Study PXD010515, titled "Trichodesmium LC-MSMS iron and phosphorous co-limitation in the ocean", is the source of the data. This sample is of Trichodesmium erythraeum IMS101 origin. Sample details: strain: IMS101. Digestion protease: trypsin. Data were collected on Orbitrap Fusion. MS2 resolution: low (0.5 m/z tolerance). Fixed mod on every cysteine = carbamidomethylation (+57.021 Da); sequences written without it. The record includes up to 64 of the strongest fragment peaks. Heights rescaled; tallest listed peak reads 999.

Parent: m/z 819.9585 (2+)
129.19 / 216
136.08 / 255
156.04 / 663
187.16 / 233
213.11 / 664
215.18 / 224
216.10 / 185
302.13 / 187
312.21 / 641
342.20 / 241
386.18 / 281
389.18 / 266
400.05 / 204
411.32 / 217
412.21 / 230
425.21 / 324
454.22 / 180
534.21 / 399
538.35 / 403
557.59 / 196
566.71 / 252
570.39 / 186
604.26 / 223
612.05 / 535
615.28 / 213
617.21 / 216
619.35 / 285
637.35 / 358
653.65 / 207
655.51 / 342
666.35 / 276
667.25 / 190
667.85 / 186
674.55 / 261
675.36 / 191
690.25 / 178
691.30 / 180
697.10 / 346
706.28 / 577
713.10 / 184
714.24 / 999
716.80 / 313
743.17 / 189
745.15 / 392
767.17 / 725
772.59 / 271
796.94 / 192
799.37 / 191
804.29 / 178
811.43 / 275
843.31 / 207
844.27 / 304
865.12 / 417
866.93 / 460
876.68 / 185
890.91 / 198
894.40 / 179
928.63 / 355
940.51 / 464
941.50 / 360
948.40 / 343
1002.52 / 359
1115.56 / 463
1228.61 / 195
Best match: ITSSSSKPVDLIVVGH [0.99]
Mods: none
Elemental formula: C72H123N19O24
Calculated mass: 1637.8988 Da
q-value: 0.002
From protein: Fungal lipase-type domain-containing protein (Tery_3825, Q10Y05)
Taxon: Trichodesmium erythraeum
Neutral mass: 1637.902 Da
Cleavage: one end was not made by the enzyme
Annotated peaks: 156.04 [y1], 187.16 [a2], 213.11 [y2], 215.18 [b2], 302.13 [b3], 312.21 [y3], 389.18 [b4], 411.32 [y4], 619.35 [y6-H2O], 637.35 [y6], 691.30 [b7], 713.10 [y14++], 948.40 [y9], 1002.52 [b10], 1115.56 [b11], 1228.61 [b12]